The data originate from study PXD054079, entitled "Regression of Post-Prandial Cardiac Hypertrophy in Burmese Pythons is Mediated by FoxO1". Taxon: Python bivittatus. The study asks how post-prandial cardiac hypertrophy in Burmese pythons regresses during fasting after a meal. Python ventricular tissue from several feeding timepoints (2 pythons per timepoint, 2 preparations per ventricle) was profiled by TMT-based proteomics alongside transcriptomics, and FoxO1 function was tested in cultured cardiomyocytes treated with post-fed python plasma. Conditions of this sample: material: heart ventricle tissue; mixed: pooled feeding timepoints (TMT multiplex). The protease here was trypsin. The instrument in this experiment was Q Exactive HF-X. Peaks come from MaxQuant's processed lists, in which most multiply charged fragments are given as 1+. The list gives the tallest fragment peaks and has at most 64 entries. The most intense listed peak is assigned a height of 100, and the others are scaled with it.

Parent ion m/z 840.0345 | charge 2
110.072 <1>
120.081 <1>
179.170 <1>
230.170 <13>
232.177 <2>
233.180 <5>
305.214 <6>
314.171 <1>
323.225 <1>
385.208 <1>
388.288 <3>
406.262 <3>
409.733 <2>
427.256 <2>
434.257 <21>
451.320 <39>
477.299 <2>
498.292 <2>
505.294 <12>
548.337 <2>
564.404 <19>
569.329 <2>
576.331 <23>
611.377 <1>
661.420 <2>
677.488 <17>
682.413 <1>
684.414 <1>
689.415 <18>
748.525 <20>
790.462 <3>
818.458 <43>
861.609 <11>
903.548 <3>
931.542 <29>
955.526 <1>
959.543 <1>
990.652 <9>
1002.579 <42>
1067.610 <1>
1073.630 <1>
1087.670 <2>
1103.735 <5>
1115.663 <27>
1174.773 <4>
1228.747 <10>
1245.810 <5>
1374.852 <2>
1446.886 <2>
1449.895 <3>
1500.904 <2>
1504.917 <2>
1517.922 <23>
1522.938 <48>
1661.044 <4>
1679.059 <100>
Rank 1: (+304.21)-EAALEIALIK(+304.21)
Match probability: 99%
Modifications: a TMTpro tag on the N-terminus and a TMTpro tag on K10
Formula: C65[13C]14H137N13[15N]4O21
Theoretical neutral mass: 1678.0526 Da
Explained intensity: 79%
Cleavages seen: 9 of 9
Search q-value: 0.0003
Order not fixed by the main ion series: none
Fragment matches: 451.320 is y1+, 564.404 is y2+, 677.488 is y3+, 748.525 is y4+, 861.609 is y5+, 990.652 is y6+, 1103.735 is y7+, 1174.773 is y8+, 1245.810 is y9+, 434.257 is b1+, 505.294 is b2+, 576.331 is b3+, 689.415 is b4+, 818.458 is b5+, 931.542 is b6+, 1002.579 is b7+, 1115.663 is b8+, 1228.747 is b9+, 406.262 is a1+, 477.299 is a2+, 548.337 is a3+, 661.420 is a4+, 790.462 is a5+, 903.548 is a6+, 1087.670 is a8+, 1679.059 is parent+, 314.171 is ALE internal, 385.208 is AALE internal, 427.256 is ALEI internal, 305.214 is intact tag